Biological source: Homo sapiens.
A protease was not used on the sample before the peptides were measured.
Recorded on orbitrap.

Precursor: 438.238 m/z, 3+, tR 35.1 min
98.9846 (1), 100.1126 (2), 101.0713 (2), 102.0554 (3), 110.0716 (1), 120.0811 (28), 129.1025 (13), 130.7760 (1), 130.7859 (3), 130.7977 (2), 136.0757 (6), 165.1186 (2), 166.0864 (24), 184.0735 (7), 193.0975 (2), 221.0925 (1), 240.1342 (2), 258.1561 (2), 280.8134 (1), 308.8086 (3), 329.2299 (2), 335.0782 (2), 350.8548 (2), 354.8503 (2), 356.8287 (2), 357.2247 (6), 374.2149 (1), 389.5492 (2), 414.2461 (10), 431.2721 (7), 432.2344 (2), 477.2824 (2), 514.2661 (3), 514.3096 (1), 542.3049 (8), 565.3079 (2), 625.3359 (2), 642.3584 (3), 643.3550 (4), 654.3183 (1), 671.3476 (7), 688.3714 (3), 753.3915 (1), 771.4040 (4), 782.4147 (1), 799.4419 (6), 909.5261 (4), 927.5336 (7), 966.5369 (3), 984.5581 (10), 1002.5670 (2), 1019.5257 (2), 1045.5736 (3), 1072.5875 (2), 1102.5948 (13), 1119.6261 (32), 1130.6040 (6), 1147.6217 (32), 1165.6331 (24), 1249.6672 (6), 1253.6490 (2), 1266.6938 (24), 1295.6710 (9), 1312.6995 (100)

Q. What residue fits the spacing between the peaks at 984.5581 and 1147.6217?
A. The difference is 163.0636, which corresponds to tyrosine (Y), residue mass 163.0633.

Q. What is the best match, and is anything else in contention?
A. RTVGQEKKGYF (99%)

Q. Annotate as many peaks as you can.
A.
166.09	y1
514.27	y4
642.36	y5
771.40	y6
258.16	b2
357.22	b3
414.25	b4
542.30	b5
671.35	b6
799.44	b7
927.53	b8
984.56	b9
1147.62	b10
625.34	y5-NH3
753.39	y6-H2O
654.32	b6-NH3
782.41	b7-NH3
909.53	b8-H2O
1130.60	b10-NH3
565.31	b10-H2O^2
329.23	a3
514.31	a5
643.36	a6
1119.63	a10
432.23	p-H2O^3
1312.70	p
477.28	KKGY internal
101.07	immonium Q
102.06	immonium E
120.08	immonium F
136.08	immonium Y

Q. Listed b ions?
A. b2, b3, b4, b5, b6, b7, b8, b9 and b10.